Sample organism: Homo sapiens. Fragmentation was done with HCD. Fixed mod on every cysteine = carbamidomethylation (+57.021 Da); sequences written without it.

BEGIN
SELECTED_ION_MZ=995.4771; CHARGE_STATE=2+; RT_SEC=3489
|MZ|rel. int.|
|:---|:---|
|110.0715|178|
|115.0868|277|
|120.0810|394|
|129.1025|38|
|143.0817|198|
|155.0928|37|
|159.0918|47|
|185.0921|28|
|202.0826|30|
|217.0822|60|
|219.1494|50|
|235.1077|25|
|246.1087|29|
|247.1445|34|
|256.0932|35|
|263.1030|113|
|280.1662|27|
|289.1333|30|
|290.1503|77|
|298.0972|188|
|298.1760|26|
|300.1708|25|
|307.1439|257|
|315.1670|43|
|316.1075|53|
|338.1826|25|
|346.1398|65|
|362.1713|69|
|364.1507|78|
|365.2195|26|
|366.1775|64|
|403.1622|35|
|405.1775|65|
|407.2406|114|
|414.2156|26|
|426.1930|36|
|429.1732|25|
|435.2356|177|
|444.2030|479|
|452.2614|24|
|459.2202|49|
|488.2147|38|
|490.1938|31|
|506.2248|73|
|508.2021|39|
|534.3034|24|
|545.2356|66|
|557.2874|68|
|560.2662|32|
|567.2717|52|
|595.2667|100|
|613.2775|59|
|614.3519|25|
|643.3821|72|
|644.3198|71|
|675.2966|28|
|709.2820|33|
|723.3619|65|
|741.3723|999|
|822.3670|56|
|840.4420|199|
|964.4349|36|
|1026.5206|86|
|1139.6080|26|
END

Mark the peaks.
110.0715 is H immonium, 115.0868 is a1, 120.0810 is F immonium, 129.1025 is y1-H2O, 143.0817 is b1, 159.0918 is W immonium, 185.0921 is int PS, 202.0826 is int SN, 217.0822 is int DT, 235.1077 is int FD-CO, 246.1087 is int TGS, 263.1030 is int FD, 280.1662 is int PSI-H2O, 289.1333 is y2-H2O, 290.1503 is b2, 298.0972 is int HC, 298.1760 is int PSI, 300.1708 is int LW, 307.1439 is y2, 315.1670 is int SNL, 338.1826 is int SIH, 346.1398 is int FDT-H2O, 364.1507 is int FDT, 405.1775 is b3, 414.2156 is int NLW, 426.1930 is y3-H2O, 435.2356 is int PSIH, 444.2030 is y3, 488.2147 is b4-H2O, 506.2248 is b4, 545.2356 is b5-H2O, 557.2874 is y4, 595.2667 is int PSIHC, 644.3198 is y5, 723.3619 is y6-H2O, 741.3723 is y6, 840.4420 is y7, 964.4349 is b9, 1026.5206 is y8, 1139.6080 is y9

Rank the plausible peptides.
[+43.0058]-VFDTGSSNLWVPSIHCK, 99%